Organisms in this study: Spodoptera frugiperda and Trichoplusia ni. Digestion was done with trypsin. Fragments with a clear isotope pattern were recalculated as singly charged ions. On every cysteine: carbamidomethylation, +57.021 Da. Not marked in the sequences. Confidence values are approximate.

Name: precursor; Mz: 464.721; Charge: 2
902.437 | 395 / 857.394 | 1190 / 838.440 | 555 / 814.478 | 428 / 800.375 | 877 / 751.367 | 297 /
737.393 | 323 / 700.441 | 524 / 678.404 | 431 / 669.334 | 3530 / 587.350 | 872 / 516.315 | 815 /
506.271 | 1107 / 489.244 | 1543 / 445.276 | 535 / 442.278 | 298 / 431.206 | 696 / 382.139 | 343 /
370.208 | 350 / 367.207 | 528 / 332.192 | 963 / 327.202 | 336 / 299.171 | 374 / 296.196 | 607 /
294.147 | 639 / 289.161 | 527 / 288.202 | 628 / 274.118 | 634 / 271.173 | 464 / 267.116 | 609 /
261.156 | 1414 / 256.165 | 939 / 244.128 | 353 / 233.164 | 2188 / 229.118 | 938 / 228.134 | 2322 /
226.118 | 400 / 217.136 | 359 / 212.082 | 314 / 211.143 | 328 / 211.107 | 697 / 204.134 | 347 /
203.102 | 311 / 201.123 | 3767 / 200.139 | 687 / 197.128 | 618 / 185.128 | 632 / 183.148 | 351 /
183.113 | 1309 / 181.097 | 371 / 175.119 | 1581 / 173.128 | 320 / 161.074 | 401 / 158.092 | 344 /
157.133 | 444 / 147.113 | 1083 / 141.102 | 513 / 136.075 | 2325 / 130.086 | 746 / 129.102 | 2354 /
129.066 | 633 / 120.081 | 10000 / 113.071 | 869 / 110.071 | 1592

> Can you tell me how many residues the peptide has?
A total of 7 residues.

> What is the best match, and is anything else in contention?
AGMYW(diox)LR (90%)

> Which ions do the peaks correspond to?
y1 (175.119), y2 (288.202), y3 (506.271), y4 (669.334), y5 (800.375), y6 (857.394), b2 (129.066), y1-NH3 (158.092), y2-NH3 (271.173), y3-NH3 (489.244), Imm-Y (136.075)

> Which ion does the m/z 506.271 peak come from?
At m/z 506.271: y3, corresponding to the last 3 residues (WLR), charge 1+.

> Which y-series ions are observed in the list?
y1, y2, y3, y4, y5 and y6.

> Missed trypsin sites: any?
Zero.